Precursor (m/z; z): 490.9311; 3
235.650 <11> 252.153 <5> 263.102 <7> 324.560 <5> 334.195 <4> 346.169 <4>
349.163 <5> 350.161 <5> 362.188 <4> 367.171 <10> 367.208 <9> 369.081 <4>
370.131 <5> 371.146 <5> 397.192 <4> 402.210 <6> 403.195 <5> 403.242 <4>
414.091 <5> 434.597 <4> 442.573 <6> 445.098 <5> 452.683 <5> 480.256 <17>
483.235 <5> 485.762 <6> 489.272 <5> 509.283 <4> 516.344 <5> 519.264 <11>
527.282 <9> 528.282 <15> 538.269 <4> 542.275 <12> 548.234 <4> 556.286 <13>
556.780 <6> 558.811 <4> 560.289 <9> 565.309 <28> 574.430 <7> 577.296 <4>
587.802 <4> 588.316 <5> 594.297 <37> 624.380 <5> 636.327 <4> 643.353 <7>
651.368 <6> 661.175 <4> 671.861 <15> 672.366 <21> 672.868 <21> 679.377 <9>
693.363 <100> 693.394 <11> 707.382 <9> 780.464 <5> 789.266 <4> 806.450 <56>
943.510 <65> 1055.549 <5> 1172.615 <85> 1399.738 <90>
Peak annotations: [(565.309, "y4"), (693.363, "y6 +GA"), (806.450, "y7 +I"), (943.510, "y8 +H"), (1172.615, "y10 +TQ"), (643.353, "y11^2+ +I"), (671.861, "y12^2+ +G"), (1399.738, "y13 +G"), (528.282, "b6"), (349.163, "int. TQH-18"), (367.171, "int. TQH"), (480.256, "int. ITQH"), (672.366, "y12^2+ isotope"), (672.868, "y12^2+ 2nd isotope")]
Sequences that fit:
1. AGGITQHIGAYQVR: 0.99
Chemical formula: C64H103N21O19 | Calculated monoisotopic mass: 1469.7739 Da | Intensity explained: 62% | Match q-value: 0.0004 | Protein's organism: Caulobacter vibrioides | Precursor neutral mass: 1469.771 Da | Specificity: one end was not made by the enzyme | Residues the ladder does not order: T5-Q6, G9-A10, Y11-R14

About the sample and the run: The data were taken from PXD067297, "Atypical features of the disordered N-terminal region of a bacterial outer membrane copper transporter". Taxonomy: Caulobacter vibrioides NA1000. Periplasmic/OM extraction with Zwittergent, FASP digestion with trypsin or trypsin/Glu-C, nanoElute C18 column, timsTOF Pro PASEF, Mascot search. Sample conditions: strain: NA1000; medium: PYE. The protease used was trypsin. Run on timsTOF Pro.